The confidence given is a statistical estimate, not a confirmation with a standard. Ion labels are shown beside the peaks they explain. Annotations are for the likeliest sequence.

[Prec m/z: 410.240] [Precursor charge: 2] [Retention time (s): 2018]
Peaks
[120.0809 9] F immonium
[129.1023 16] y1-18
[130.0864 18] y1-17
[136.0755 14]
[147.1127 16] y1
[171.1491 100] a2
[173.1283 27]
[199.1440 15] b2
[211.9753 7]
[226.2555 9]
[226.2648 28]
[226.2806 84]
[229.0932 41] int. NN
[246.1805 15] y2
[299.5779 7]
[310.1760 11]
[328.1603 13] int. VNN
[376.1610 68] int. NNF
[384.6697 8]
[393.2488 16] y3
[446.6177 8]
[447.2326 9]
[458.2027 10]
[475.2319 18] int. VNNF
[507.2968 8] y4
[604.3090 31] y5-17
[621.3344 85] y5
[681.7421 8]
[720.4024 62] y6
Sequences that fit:
  VVNNFVK	99%
Modified residues: none
Formula: C38H62N10O10
Share of listed intensity explained: 70%
Bond coverage: 6 of 6
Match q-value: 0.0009
Source protein: Small ribosomal subunit protein uS3c (rps3, Q08365)
Species: Chlamydomonas reinhardtii
Neutral mass: 818.465 Da
Residues whose order the peaks leave open: none

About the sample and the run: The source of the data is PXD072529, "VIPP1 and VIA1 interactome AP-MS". The study covers Synechocystis sp. PCC 6803 and Chlamydomonas reinhardtii. Recorded for this sample: extract: co-immunoprecipitation eluate, in-gel trypsin digest. Proteins were cut into peptides with trypsin. MS/MS fragmentation: HCD.